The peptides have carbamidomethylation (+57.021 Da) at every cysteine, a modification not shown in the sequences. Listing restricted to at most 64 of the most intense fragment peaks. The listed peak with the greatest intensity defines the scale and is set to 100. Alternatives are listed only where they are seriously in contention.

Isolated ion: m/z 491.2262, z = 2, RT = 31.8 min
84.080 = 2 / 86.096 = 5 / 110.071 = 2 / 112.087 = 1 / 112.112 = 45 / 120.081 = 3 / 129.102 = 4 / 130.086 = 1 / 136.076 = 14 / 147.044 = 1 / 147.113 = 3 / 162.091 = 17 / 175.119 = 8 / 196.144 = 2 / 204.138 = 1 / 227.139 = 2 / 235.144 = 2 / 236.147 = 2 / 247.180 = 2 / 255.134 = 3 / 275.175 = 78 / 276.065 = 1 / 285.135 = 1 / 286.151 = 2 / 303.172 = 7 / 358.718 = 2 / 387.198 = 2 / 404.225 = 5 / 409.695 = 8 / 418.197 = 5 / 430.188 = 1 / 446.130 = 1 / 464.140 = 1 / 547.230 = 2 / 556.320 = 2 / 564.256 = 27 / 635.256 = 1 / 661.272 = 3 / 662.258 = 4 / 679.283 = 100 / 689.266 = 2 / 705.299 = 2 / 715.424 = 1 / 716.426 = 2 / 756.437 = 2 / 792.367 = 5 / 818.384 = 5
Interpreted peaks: none
Possible peptides: unidentified
Observed mass: 980.438 Da

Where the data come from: The specimen is from Prevotella intermedia ATCC 25611 = DSM 20706. Sample details: strain: ATCC 25611. Proteins were proteolysed with trypsin. Analysis was carried out on Orbitrap Fusion Lumos.